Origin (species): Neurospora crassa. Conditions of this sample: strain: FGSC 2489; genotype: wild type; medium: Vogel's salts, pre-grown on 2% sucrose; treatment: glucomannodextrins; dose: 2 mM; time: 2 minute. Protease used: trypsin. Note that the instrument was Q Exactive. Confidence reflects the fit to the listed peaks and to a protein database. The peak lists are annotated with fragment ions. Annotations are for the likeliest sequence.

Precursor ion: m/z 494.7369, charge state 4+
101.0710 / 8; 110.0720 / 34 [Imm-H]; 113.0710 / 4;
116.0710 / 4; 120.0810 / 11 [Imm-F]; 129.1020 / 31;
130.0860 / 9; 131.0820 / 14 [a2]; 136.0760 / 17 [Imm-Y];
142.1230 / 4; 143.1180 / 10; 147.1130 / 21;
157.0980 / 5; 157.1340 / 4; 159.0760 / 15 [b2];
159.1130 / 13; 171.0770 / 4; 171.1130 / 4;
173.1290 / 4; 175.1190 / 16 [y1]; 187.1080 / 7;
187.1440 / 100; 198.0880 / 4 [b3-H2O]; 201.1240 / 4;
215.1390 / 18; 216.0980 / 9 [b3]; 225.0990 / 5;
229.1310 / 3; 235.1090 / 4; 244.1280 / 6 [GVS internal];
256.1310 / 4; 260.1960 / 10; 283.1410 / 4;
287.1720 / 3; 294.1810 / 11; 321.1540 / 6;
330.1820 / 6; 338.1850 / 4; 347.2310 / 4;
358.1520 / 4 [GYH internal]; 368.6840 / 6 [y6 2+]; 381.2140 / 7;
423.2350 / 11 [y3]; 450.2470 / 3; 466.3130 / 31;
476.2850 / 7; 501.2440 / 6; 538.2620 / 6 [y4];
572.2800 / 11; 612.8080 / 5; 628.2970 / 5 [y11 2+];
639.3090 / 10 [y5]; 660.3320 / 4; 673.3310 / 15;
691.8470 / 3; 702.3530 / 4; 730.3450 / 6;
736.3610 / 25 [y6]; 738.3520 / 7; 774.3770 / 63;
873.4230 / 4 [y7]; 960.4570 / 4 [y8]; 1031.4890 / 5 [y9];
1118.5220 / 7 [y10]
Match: TGGVSVGYHSASHPTDFTR
How sure: near certain, 99%
Calculated mass: 1974.9184 Da
Share of listed intensity explained: 30%
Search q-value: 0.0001
Source protein: Presequence protease, mitochondrial (cym-1, Q7S7C0)
Protein positions: 635-653
Taxon: Neurospora crassa
Neutral mass: 1974.918 Da